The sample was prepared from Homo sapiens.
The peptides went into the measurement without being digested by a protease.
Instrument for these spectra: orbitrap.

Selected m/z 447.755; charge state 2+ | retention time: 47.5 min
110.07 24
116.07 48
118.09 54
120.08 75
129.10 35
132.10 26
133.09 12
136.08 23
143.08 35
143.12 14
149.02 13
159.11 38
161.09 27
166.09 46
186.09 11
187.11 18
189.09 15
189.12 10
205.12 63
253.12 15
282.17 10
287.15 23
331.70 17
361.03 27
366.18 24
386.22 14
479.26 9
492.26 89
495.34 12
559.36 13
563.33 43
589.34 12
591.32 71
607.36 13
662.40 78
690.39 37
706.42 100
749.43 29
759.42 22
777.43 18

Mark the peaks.
118.09 → y1
205.12 → y2
559.36 → y5
706.42 → y6
189.09 → b2
492.26 → b4
591.32 → b5
690.39 → b6
777.43 → b7
187.11 → y2-H2O
759.42 → b7-H2O
161.09 → a2
563.33 → a5
662.40 → a6
749.43 → a7
120.08 → Imm-F

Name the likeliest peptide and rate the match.
STFRVVSV (0.99)

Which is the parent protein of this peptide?
Immunoglobulin heavy constant gamma 2 (IGHG2, P01859), residues 177 to 184; it is shared, with other genes numbering 1.

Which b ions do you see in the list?
b2, b4, b5, b6 and b7.